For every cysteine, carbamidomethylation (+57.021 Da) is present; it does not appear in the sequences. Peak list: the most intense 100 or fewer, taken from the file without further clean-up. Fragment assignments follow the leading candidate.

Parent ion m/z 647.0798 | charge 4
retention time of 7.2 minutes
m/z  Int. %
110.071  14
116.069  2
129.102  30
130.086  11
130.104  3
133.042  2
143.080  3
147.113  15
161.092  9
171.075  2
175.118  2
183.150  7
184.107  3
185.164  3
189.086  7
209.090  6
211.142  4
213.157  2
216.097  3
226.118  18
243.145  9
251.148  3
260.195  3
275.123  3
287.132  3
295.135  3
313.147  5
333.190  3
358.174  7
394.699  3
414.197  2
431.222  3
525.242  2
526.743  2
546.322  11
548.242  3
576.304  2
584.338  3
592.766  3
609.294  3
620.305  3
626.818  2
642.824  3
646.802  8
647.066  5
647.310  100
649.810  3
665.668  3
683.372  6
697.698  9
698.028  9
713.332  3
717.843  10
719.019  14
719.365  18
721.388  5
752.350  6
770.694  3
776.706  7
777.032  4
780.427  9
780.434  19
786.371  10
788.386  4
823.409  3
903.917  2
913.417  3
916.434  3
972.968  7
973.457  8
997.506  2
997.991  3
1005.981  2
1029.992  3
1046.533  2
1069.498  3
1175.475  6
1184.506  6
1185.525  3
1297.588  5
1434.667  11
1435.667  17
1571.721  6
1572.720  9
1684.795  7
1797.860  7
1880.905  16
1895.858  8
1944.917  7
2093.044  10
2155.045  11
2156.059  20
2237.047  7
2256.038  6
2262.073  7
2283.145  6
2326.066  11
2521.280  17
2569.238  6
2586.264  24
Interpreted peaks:
y1-H2O: 129.102
y18 isotope: 2156.059
y7: 780.434
y12 isotope: 1435.667
y1: 147.113
y18+++: 719.019
imm(H): 110.071
b20: 2326.066
y18: 2155.045
y5: 546.322
y1-NH3: 130.086
y12: 1434.667
y13++: 786.371
y12++: 717.843
y13 isotope: 1572.720
a2: 161.092
int(PLM(+15.99)): 358.174
y14: 1684.795
y16: 1944.917
y16++: 972.968
y15: 1797.860
b20-CH4SO: 2262.073
b19-H2O: 2237.047
b2: 189.086
y10: 1184.506
y6: 683.372
y19: 2283.145
b19+++: 752.350
y13: 1571.721
y11: 1297.588
b7: 788.386
b14++: 823.409
precursor-NH3++++: 642.824
b7++: 394.699
y6-H2O++: 333.190
y2: 260.195
y9: 1069.498
y10++: 592.766
int(SQA): 287.132
y1-H2O isotope: 130.104
int(PLM(+15.99)II): 584.338
b4: 431.222
b10++: 576.304
b2-H2O: 171.075
b4-NH3: 414.197
y9-NH3++: 526.743
imm(C(cam)): 133.042
Hits: {"TSNKPLM(+15.99)IIHHLDECPHSQALK": 0.99}
Molecular formula: C111H181N33O34S2
Theoretical neutral mass: 2584.2890 Da
Mass error: +0.4 ppm
Bond coverage: 18 of 21
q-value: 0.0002
Order not shown by the fragments: T1-S2, P5-L6, S18-Q19

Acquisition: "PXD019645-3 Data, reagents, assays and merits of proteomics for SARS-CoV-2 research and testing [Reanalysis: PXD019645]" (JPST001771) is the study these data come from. Recorded for this sample: material: cells. Proteins were subjected to digestion with trypsin. Mass spectrometer used: Orbitrap Fusion Lumos.